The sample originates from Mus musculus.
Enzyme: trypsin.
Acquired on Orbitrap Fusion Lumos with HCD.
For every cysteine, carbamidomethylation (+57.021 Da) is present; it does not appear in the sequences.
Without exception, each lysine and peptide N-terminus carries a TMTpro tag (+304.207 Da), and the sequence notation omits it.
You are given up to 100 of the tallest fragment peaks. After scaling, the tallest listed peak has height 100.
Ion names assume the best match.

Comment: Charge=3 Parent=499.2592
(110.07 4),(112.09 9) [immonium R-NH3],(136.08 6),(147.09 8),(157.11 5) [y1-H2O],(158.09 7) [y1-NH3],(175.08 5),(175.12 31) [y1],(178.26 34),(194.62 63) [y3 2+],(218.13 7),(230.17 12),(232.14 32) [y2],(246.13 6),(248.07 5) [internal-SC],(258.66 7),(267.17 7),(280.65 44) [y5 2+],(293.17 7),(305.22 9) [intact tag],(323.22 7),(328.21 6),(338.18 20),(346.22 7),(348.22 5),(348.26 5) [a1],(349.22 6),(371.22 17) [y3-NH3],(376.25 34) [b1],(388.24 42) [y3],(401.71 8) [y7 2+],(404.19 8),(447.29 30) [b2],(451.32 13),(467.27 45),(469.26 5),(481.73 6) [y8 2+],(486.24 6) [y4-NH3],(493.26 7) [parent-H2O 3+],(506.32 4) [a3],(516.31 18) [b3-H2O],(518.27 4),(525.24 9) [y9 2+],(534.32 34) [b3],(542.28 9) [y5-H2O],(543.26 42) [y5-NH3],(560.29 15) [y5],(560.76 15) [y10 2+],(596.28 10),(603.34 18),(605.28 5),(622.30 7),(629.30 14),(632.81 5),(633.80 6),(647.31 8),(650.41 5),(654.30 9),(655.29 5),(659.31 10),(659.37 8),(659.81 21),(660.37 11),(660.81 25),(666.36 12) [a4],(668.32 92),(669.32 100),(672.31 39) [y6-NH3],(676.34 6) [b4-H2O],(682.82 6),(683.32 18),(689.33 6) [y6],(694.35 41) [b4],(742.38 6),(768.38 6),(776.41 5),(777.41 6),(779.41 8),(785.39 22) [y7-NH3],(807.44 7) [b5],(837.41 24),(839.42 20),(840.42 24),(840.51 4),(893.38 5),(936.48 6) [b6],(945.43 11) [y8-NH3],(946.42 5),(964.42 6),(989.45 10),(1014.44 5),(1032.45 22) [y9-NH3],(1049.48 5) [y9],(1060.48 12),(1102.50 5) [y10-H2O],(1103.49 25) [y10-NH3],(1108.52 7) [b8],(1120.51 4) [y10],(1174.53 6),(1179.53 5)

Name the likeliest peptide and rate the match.
AASCLEGDRGR
Confidence: 0.99

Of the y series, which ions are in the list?
y1, y2, y3, y5, y6, y7, y8, y9 and y10.

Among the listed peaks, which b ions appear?
b1, b2, b3, b4, b5, b6 and b8.

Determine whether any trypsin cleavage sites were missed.
missed=1; after R9.